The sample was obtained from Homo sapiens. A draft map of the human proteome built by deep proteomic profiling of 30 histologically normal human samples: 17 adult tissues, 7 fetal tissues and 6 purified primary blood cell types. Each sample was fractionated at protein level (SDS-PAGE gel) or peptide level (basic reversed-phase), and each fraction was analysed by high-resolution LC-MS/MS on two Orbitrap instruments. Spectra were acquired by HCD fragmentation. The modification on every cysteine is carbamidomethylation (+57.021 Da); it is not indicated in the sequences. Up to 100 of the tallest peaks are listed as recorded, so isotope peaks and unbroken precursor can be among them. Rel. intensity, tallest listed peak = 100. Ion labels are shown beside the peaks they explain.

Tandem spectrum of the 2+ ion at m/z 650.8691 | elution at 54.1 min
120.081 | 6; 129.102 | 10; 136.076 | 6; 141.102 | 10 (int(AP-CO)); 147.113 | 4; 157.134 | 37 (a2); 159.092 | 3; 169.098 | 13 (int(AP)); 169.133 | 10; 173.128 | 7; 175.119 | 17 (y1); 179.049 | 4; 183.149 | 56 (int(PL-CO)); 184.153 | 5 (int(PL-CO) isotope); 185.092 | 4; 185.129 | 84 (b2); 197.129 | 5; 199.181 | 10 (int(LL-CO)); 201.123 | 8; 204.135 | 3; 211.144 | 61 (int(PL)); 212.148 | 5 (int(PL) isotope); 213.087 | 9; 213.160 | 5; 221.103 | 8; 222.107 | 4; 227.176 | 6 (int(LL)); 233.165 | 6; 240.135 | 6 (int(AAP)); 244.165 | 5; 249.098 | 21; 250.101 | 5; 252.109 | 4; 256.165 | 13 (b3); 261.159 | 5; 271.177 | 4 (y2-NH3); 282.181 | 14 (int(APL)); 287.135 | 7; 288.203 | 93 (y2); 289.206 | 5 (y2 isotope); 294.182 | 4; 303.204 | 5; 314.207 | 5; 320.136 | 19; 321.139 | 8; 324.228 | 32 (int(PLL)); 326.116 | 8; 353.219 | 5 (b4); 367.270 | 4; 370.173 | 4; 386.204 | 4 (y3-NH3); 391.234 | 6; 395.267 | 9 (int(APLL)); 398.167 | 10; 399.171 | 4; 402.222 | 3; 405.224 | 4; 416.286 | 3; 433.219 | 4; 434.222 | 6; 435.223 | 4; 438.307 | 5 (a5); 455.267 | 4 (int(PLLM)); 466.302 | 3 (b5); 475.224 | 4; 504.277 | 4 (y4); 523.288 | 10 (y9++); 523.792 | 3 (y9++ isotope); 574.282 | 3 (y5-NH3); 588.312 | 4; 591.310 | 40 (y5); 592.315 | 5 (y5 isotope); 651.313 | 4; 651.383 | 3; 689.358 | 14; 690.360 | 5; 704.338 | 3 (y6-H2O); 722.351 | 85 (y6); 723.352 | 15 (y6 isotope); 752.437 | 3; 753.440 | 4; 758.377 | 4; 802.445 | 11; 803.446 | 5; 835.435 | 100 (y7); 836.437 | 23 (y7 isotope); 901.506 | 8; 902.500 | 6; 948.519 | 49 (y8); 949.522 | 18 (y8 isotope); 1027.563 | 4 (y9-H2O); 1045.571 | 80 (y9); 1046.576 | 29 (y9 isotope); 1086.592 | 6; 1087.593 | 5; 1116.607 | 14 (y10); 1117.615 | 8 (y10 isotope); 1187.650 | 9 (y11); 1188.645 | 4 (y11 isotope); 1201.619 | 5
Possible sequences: {"LAAPLLMSTDLR": "almost certain"}
Modified residues: none | Chemical formula: C57H101N15O17S | Calculated mass: 1299.7221 Da | Error: +1.2 ppm | Bonds covered: 10 of 11 | Protein match: Alpha-N-acetylgalactosaminidase (NAGA, P17050) | Location: 276-287 | Neutral mass: 1299.724 Da | Residues the ladder does not order: T9-D10